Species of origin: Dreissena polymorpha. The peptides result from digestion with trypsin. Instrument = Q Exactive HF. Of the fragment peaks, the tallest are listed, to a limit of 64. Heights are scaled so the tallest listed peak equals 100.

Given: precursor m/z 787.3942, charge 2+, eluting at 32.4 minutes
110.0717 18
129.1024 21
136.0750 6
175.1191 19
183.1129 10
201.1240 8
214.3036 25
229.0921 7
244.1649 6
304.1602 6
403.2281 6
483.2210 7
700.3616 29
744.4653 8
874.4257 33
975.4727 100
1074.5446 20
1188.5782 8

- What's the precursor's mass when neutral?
  Taking the proton mass 1.00728 off the m/z and then multiplying by 2 gives 1572.774 Da.

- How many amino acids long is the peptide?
  It contains 15 residues.

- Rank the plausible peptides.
  VTANNVTSSPAEVER
Assignment confidence: 0.99

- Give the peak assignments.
  175.1191 [y1], 183.1129 [b2-H2O], 201.1240 [b2], 229.0921 [int. NN], 244.1649 [a3], 304.1602 [y2], 403.2281 [y3], 483.2210 [b5-NH3], 700.3616 [b7], 874.4257 [b9], 975.4727 [y9], 1074.5446 [y10], 1188.5782 [y11]

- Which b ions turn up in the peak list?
  b2, b7 and b9.

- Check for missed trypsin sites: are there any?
  Missed sites: 0.

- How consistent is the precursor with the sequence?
  Compared with the calculated m/z (787.3945), the error amounts to -0.3 ppm.

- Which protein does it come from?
  Methionine--tRNA ligase, cytoplasmic (DPMN_194751, A0A9D3Y3E4), residues 734 to 748; the same sequence is also encoded elsewhere (other genes: 4).